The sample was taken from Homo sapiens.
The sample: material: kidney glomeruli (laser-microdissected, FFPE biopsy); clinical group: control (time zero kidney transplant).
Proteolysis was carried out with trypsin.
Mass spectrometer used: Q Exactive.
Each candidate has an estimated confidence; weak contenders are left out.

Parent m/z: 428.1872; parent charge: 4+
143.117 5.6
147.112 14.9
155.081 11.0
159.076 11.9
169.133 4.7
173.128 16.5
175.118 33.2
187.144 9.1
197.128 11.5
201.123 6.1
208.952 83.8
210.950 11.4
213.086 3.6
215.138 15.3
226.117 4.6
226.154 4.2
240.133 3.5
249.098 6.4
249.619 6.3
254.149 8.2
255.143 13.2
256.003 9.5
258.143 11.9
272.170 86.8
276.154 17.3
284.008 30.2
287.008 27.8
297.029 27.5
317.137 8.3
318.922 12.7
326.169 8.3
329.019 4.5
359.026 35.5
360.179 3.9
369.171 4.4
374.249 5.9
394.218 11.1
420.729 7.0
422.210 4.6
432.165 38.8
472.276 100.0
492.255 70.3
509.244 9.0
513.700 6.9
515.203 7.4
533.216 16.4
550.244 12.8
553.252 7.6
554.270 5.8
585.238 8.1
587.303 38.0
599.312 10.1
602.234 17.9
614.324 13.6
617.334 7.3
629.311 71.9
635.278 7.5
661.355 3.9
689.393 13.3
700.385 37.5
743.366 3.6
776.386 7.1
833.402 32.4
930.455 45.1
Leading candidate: RC(cam)DTC(cam)SPGFHGYPR 99%
Modifications: carbamidomethylation on C2 and carbamidomethylation on C5
Precursor mass error: -0.1 ppm
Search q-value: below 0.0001
Observed mass: 1708.720 Da
Residues whose order the peaks leave open: R1-C2, G11-Y12
Peak labels:
143.117 5.6 none
147.112 14.9 none
155.081 11.0 none
159.076 11.9 b2²⁺
169.133 4.7 none
173.128 16.5 none
175.118 33.2 y1
187.144 9.1 none
197.128 11.5 none
201.123 6.1 none
208.952 83.8 none
210.950 11.4 none
213.086 3.6 none
215.138 15.3 none
226.117 4.6 none
226.154 4.2 none
240.133 3.5 none
249.098 6.4 none
249.619 6.3 none
254.149 8.2 none
255.143 13.2 y2-NH3
256.003 9.5 none
258.143 11.9 none
272.170 86.8 y2
276.154 17.3 none
284.008 30.2 none
287.008 27.8 none
297.029 27.5 none
317.137 8.3 b2
318.922 12.7 none
326.169 8.3 none
329.019 4.5 none
359.026 35.5 none
360.179 3.9 none
369.171 4.4 none
374.249 5.9 none
394.218 11.1 none
420.729 7.0 none
422.210 4.6 none
432.165 38.8 b3
472.276 100.0 none
492.255 70.3 y4
509.244 9.0 y9²⁺
513.700 6.9 none
515.203 7.4 b4-H2O
533.216 16.4 b4
550.244 12.8 none
553.252 7.6 none
554.270 5.8 none
585.238 8.1 none
587.303 38.0 none
599.312 10.1 none
602.234 17.9 none
614.324 13.6 none
617.334 7.3 none
629.311 71.9 y5
635.278 7.5 none
661.355 3.9 none
689.393 13.3 none
700.385 37.5 none
743.366 3.6 none
776.386 7.1 y6
833.402 32.4 y7
930.455 45.1 y8